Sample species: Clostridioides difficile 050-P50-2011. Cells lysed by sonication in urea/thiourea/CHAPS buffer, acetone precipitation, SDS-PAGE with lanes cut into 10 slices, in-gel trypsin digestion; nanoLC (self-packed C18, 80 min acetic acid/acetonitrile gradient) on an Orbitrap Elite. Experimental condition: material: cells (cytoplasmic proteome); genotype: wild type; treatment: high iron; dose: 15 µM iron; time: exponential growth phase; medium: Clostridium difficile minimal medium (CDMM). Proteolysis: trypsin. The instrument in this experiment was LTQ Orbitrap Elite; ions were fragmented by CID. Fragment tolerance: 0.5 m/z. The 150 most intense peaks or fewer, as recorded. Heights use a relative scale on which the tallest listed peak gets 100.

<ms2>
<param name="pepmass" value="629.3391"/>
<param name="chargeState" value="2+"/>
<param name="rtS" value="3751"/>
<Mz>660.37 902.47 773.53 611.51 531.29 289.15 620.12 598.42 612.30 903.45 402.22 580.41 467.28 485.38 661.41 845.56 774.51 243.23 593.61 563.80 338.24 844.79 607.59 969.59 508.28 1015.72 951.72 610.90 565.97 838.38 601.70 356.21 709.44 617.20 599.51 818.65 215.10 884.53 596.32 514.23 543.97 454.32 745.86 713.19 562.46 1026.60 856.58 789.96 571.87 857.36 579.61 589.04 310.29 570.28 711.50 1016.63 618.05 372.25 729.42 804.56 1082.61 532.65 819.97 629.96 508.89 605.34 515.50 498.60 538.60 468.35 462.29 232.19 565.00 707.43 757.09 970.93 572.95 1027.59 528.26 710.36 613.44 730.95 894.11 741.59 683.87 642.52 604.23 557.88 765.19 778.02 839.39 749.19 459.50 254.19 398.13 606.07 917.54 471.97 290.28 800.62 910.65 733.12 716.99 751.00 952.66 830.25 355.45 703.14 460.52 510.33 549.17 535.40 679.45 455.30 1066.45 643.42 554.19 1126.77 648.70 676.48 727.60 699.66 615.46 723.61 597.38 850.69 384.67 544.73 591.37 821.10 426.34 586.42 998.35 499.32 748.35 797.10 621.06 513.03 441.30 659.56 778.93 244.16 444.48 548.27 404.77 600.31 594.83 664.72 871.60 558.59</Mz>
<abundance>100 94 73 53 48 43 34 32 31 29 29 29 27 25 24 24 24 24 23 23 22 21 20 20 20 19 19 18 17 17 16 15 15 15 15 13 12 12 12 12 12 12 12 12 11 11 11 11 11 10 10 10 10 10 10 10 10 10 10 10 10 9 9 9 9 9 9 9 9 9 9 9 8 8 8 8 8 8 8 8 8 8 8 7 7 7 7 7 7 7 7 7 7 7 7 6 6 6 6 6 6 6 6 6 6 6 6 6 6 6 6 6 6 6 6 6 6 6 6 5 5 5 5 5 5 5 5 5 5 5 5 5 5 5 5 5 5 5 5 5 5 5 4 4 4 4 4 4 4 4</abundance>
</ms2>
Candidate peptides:
1. ELIELEEIGGR [confident]
PTMs: none | Molecular formula: C54H92N14O20 | Intensity explained: 45% | Backbone bonds with an ion: 8 of 10 | Measured neutral mass: 1256.664 Da
Annotated peaks:
y6: 660.37
y8: 902.47
y7: 773.53
y5: 531.29
y3: 289.15
parent-H2O^2+: 620.12
b5: 598.42
y8 13C: 903.45
y4: 402.22
b5-H2O: 580.41
b4-H2O: 467.28
b4: 485.38
y6 13C: 661.41
y7 13C: 774.51
b2: 243.23
b3-H2O: 338.24
b8: 969.59
y9^2+: 508.28
y9: 1015.72
b3: 356.21
b6-H2O: 709.44
b5 13C: 599.51
a2 or y2-NH3: 215.10
y8-H2O: 884.53
b9: 1026.60
b7: 856.58
y9 13C: 1016.63
b4-H2O 13C: 468.35
y2: 232.19
b9 13C: 1027.59
b6-H2O 13C: 710.36